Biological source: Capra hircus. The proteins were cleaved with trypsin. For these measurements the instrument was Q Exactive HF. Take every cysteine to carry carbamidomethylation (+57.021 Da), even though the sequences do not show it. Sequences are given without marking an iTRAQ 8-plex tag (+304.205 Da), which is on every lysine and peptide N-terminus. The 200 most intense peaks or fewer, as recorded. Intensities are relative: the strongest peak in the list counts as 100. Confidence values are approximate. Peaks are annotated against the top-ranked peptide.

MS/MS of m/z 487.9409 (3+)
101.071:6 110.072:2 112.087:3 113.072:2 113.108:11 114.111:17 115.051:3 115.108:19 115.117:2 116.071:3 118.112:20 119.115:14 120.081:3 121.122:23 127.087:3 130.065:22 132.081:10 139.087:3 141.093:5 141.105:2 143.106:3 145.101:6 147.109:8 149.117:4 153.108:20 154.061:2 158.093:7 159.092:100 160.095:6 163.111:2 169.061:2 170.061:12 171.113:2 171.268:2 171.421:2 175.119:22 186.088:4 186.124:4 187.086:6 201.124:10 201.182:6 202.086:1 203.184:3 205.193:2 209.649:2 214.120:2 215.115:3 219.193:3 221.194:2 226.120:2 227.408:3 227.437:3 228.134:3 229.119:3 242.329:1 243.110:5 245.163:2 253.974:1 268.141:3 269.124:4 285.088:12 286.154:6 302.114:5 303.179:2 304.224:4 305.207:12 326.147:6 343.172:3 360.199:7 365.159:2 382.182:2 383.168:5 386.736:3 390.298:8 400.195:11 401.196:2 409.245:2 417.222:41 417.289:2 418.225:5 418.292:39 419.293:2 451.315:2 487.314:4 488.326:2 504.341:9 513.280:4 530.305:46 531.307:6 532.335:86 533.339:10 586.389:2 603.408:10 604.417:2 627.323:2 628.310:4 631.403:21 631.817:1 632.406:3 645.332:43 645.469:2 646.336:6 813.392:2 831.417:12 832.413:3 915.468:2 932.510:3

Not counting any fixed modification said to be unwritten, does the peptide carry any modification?
None.

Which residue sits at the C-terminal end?
R, arginine.

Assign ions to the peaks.
101.071,imm(Q)
112.087,imm(R-NH3)
113.108,reporter
114.111,reporter
115.051,int. GG
115.108,reporter
115.117,reporter
118.112,reporter
119.115,reporter
121.122,reporter
158.093,y(1)-NH3
159.092,imm(W)
160.095,imm(W)+i
171.113,int. IG
175.119,y(1)
186.088,int. GQ
186.124,int. NV-CO
201.124,int. DI-CO
214.120,int. NV
228.134,int. IGG
229.119,int. DI
243.110,int. GGQ
286.154,y(2)-NH3
302.114,int. WD
303.179,y(2)
343.172,y(3)-NH3
360.199,y(3)
390.298,a(1)
400.195,y(4)-NH3
401.196,y(4)-NH3+i
417.222,y(4)
418.225,y(4)+i
418.292,b(1)
419.293,b(1)+i
504.341,a(2)
513.280,y(5)-NH3
530.305,y(5)
531.307,y(5)+i
532.335,b(2)
533.339,b(2)+i
603.408,a(3)
627.323,y(6)-H2O
628.310,y(6)-NH3
631.403,b(3)
632.406,b(3)+i
645.332,y(6)
646.336,y(6)+i
813.392,y(7)-H2O
831.417,y(7)
832.413,y(7)+i
932.510,b(5)

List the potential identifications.
1. LNVWDIGGQR | very strong, 99%

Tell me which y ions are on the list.
y1, y2, y3, y4, y5, y6 and y7.

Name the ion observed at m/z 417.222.
Assignment for m/z 417.222: y(4), i.e. the last 4 residues (GGQR), charge 1+.

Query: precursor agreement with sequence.
By calculation the m/z is 487.9420, which means an error of -2.3 ppm.

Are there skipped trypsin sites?
None were missed.